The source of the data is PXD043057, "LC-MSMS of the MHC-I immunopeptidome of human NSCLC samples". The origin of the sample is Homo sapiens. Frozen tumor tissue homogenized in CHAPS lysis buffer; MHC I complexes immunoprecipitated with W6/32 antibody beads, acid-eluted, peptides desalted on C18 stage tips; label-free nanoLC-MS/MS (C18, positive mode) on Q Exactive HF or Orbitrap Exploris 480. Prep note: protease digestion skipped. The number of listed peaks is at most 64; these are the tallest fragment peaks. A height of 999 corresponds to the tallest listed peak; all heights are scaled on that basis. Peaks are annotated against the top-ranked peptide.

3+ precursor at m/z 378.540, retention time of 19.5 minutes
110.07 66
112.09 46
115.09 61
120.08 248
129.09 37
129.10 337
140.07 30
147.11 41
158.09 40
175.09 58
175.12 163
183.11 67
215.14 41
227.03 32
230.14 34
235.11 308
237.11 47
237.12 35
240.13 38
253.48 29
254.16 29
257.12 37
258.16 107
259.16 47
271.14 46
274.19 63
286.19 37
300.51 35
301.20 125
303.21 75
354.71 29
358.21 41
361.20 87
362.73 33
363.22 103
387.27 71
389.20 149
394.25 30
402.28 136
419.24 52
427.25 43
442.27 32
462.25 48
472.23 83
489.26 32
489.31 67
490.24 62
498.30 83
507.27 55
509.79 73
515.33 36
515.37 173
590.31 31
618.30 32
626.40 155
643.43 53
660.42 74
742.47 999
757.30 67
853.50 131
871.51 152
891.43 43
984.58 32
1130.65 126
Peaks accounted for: 175.12 y1, 489.31 y4, 742.47 y6, 871.51 y7, 509.79 y8^2, 158.09 y1-NH3, 362.73 y6-H2O^2, 363.22 y6-NH3^2, 853.50 y7-H2O, 427.25 y7-H2O^2, 235.11 a2, 254.16 int(PR), 112.09 immonium R-NH3, 120.08 immonium F
Suggested sequence: DFEPRKVSR
Confidence: very high
Chemical formula: C49H80N16O15
Share of listed intensity explained: 42%
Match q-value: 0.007
Protein match: Differentially expressed in FDCP 8 homolog (DEF8, Q6ZN54)
Residues: 325-333
Neutral mass: 1132.598 Da
Stretches of unproven order: P4-R5, K6-S8